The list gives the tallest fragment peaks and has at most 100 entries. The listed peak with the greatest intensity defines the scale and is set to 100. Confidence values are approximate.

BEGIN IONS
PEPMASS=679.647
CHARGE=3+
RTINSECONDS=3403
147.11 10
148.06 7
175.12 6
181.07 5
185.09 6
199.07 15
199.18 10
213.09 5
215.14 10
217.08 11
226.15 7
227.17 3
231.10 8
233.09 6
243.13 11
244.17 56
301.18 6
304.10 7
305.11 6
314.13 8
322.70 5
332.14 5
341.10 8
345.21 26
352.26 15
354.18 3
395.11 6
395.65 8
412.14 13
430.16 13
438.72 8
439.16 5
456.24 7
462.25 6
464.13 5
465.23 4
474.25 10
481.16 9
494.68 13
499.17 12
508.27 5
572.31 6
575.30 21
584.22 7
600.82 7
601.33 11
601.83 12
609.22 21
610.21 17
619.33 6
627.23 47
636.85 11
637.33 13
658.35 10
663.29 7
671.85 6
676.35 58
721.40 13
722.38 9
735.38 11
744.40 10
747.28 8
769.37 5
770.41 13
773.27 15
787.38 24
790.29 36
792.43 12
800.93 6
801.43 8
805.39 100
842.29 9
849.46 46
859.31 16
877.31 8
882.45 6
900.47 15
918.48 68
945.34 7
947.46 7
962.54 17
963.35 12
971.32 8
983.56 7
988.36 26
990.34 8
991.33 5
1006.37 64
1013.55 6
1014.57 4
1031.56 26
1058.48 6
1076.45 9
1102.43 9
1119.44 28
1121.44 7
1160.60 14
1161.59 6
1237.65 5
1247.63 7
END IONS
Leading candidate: [+43.0058]-HC[+57.0215]ASQYSELLETTETPK (prob. 0.99)
Elemental formula: C85H133N23O33S
Share of listed intensity explained: 64%
Bond coverage: 16 of 16
Neutral mass: 2035.919 Da
Interpreted peaks:
- 147.11: y1
- 181.07: b1
- 199.07: int. SE-H2O
- 199.18: int. LL-CO
- 213.09: int. ET-H2O
- 215.14: int. EL-CO
- 217.08: int. SE
- 226.15: y2-H2O
- 227.17: int. LL
- 231.10: int. ET
- 243.13: int. EL
- 244.17: y2
- 305.11: b5-H2O 2+
- 314.13: int. ETT-H2O
- 332.14: int. ETT
- 341.10: b2
- 345.21: y3
- 395.65: b6 2+
- 412.14: b3
- 430.16: b7-H2O 2+
- 439.16: b7 2+
- 456.24: y4-H2O
- 474.25: y4
- 481.16: b4-H2O
- 494.68: b8-H2O 2+
- 499.17: b4
- 575.30: y5
- 609.22: b5-H2O
- 627.23: b5
- 676.35: y6
- 773.27: b6-NH3
- 787.38: y7-H2O
- 790.29: b6
- 805.39: y7
- 900.47: y8-H2O
- 918.48: y8
- 988.36: b8-H2O
- 1006.37: b8
- 1013.55: y9-H2O
- 1031.56: y9
- 1102.43: b9-NH3
- 1119.44: b9
- 1160.60: y10
- 1247.63: y11

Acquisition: This one is from Homo sapiens. Conditions of this sample: strain: U2OS; treatment: hydroxyurea; time: 24 h; extract: His10-SUMO-2 conjugate purification (denaturing). The protease used was trypsin. The data were collected using HCD fragmentation.